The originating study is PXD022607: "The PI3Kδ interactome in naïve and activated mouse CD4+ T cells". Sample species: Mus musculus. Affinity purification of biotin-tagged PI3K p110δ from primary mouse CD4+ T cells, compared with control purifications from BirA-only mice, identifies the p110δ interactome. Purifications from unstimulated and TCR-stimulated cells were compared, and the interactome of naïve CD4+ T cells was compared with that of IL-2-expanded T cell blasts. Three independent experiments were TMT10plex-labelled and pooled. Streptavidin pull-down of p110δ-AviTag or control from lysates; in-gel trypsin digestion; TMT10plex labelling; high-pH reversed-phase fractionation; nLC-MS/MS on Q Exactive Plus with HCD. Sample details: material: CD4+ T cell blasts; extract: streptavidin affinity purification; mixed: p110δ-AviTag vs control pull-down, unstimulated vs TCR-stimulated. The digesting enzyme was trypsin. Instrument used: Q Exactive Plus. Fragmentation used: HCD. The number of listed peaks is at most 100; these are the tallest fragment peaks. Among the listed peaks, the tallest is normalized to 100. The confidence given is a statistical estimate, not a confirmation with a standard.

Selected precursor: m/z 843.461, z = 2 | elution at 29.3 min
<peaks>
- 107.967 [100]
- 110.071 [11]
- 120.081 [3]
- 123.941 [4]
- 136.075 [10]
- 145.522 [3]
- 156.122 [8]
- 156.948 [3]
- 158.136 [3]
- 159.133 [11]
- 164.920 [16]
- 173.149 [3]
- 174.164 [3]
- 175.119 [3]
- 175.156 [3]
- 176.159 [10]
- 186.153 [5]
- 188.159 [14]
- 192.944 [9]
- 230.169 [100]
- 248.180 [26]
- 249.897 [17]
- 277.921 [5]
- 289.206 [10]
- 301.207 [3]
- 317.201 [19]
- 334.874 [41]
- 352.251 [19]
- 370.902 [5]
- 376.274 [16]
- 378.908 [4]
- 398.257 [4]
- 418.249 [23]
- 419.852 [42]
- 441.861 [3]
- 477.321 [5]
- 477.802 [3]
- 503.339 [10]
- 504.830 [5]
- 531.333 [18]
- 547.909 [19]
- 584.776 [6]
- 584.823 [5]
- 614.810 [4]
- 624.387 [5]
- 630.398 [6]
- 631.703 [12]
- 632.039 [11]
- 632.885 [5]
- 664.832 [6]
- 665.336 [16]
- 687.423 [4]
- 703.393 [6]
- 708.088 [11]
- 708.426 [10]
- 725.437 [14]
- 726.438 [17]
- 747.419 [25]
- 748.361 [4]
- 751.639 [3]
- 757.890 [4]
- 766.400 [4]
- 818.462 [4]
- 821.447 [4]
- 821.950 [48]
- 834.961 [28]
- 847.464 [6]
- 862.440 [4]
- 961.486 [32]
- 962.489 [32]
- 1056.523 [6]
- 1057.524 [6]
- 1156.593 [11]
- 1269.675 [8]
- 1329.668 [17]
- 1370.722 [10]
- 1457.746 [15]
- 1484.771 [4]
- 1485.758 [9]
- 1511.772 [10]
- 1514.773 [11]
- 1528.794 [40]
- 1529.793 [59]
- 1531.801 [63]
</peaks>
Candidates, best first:
1. [+229.1629]-STLVGHDTFTK[+229.1629], carrying a sodium ion in place of a proton (+21.982 Da) at an undetermined site - 90%
Precursor neutral mass: 1684.907 Da
What each peak is:
- 110.071: imm H
- 120.081: imm F
- 230.169: tag ion
- 289.206: a(1)
- 317.201: b(1)
- 376.274: y(1)
- 418.249: b(2)
- 477.321: y(2)
- 503.339: a(3)
- 531.333: b(3)
- 624.387: y(3)
- 630.398: b(4)
- 687.423: b(5)
- 725.437: y(4)
- 862.440: y(5)
- 961.486: b(7)
- 962.489: b(7) iso1
- 1056.523: y(7)
- 1057.524: y(7) iso1